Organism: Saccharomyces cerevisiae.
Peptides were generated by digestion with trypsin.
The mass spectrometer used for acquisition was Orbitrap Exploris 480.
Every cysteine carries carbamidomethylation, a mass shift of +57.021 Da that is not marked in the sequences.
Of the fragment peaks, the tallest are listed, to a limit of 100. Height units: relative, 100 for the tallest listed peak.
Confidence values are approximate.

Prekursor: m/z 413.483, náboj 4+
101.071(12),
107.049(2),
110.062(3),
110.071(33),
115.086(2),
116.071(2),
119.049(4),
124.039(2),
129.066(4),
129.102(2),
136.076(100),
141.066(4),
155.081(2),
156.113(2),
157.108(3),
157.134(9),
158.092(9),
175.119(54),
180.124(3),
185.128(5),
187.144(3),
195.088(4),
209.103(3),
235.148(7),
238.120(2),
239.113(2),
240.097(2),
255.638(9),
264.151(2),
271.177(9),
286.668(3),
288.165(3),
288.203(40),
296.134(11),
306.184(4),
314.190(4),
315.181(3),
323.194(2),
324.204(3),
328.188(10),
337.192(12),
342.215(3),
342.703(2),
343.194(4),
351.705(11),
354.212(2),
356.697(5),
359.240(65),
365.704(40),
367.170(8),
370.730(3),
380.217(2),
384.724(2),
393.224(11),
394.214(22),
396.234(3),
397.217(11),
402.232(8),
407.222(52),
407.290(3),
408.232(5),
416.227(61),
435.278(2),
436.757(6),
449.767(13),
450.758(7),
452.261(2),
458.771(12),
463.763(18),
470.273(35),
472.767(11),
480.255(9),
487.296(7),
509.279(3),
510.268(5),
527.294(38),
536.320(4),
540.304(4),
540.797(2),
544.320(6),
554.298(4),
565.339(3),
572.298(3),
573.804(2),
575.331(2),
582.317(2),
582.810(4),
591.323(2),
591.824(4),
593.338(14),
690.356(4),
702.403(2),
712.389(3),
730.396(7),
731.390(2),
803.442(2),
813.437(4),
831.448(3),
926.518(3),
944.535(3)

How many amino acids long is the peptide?
Residues: 15.

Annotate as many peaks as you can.
136.08 -> imm(Y), 359.24 -> y3, 416.23 -> b8^2+, 175.12 -> y1, 407.22 -> b8-H2O^2+, 365.70 -> b7^2+, 288.20 -> y2, 527.29 -> y5-NH3, 470.27 -> y4-NH3, 110.07 -> imm(H), 463.76 -> b9-H2O^2+, 593.34 -> b6, 101.07 -> imm(Q), 472.77 -> b9^2+, 296.13 -> b3, 158.09 -> y1-NH3, 157.13 -> AL-CO internal, 480.26 -> b5, 271.18 -> y2-NH3, 367.17 -> b4, 487.30 -> y4, 730.40 -> b7, 544.32 -> y5, 356.70 -> b7-H2O^2+, 185.13 -> AL internal, 582.81 -> b11^2+, 554.30 -> b10^2+, 690.36 -> y6-NH3, 813.44 -> b8-H2O, 141.07 -> b2-H2O, 195.09 -> GH internal, 944.54 -> b9, 288.17 -> b6-H2O^2+, 831.45 -> b8, 926.52 -> b9-H2O, 180.12 -> y3^2+, 157.11 -> y1-H2O, 342.22 -> y3-NH3, 209.10 -> HA internal, 712.39 -> b7-H2O, 452.26 -> y8-H2O^2+, 573.80 -> b11-H2O^2+, 239.11 -> HT internal, 575.33 -> b6-H2O, 803.44 -> y7-NH3, 702.40 -> a7, 264.15 -> y5-NH3^2+

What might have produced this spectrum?
TGHALLHTLYGQALR
Probability correct: 0.99

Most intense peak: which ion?
The peak at m/z 136.076 belongs to imm(Y), i.e. the immonium ion of tyrosine.

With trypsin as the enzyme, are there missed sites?
No missed cleavages.